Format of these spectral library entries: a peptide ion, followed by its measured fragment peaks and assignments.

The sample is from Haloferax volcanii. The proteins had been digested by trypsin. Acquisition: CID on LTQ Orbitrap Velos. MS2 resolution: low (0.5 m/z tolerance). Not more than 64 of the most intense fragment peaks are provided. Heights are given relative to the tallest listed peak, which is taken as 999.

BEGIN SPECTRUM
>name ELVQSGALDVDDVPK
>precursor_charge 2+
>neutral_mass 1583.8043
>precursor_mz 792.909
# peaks
244.11|249 [y2]
324.13|84 [b3-H2O]
343.14|82 [y3]
452.06|104
458.29|126 [y4]
466.23|281
544.20|85
573.25|261 [y5]
599.50|99
613.44|274
622.34|161 [y12++]
649.50|101
662.51|104
663.21|100
667.25|193 [b7-H2O]
668.32|115
672.06|598 [y13++]
678.37|126
685.38|146 [b7]
710.38|112
726.41|183
727.26|99
728.55|85 [y14++]
739.74|111
748.13|113
753.49|189
756.82|120
757.61|113
760.44|111
761.39|97
762.33|95
763.63|84
765.77|115
766.61|100
769.51|110
770.64|185
771.62|116
774.43|654
775.35|999
776.40|320
780.47|210 [b8-H2O]
782.05|85
783.60|253
822.54|85
899.88|84
900.50|483 [y8]
901.54|190 [y8 iso1]
916.51|86
929.53|102
971.62|275
972.58|87
1012.45|156 [b10]
1028.53|643 [y10]
1029.61|233 [y10 iso1]
1082.49|174
1100.71|98
1115.47|657 [y11]
1116.50|346 [y11 iso1]
1226.68|167
1243.60|290 [y12]
1323.69|104 [b13-H2O]
1324.62|103
1341.57|324 [b13]
1342.62|257 [y13]
END SPECTRUM
Estimated probability: 99%

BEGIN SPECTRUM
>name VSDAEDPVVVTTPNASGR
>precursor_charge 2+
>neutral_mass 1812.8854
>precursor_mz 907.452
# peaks
502.25|81 [b5]
601.36|757 [y6]
602.44|101 [y6 iso1]
617.29|209 [b6]
618.22|70 [b6 iso1]
668.32|50
702.38|450 [y7]
703.56|151 [y7 iso1]
710.40|51
726.47|49
781.32|57
783.49|60
790.97|65
794.39|54
803.45|999 [y8]
804.50|400 [y8 iso1]
813.34|293 [b8]
814.50|121 [b8 iso1]
818.69|65
855.92|54
858.42|225
859.40|61
862.91|110
863.52|100
868.81|80
870.88|52
873.16|119
876.76|58
878.57|69
880.17|45
881.16|61
882.07|62
883.79|48
884.76|215
885.65|168
888.86|157
889.47|239
890.15|274
894.72|175
895.65|57
898.44|72 [precursor-H2O++]
902.66|45 [y9]
913.55|44
993.57|50 [b10-H2O]
1001.60|421 [y10]
1010.72|70
1011.55|530 [b10]
1012.67|169 [b10 iso1]
1046.78|74
1094.55|90 [b11-H2O]
1095.69|55 [b11-H2O iso1]
1112.50|181 [b11]
1113.62|59 [b11 iso1]
1134.77|57
1177.83|125
1195.75|163
1196.75|118
1197.71|828 [y12]
1198.75|277 [y12 iso1]
1213.65|162 [b12]
1214.62|64 [b12 iso1]
1312.89|147 [y13]
1313.83|79 [y13 iso1]
1441.86|77 [y14]
END SPECTRUM
Estimated probability: 99%

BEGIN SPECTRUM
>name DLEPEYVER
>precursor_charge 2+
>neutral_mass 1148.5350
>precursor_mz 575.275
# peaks
201.06|133 [a2]
202.07|11
229.08|97 [b2]
230.05|12
304.16|34 [y2]
340.14|20 [b3-H2O]
358.10|138 [b3]
359.10|25 [b3 iso1]
374.12|11
396.81|107 [y6++]
403.25|29 [y3]
444.54|13
452.14|44
452.89|12
460.28|17
461.34|62 [y7++]
462.42|19
482.46|64
484.28|12
503.14|23
517.33|13
518.25|13
519.38|11
530.23|14
531.33|23
532.34|20
539.47|17
540.28|12
541.16|12
544.06|16
545.00|17
546.34|25
548.45|16
553.50|39
554.38|21
557.34|148
558.31|95
560.12|21
560.93|13
562.38|13
563.25|53
563.98|24
564.63|11
566.48|185 [precursor-H2O++]
567.45|24
600.32|15
669.65|11
702.15|12
723.48|11
734.94|18
737.26|11
747.44|21 [b6]
754.22|68
754.94|37
762.71|22
763.38|18
792.43|999 [y6]
793.41|380 [y6 iso1]
810.42|23
846.38|20 [b7]
903.33|14
921.44|140 [y7]
922.52|50 [y7 iso1]
923.58|12
END SPECTRUM
Estimated probability: 99%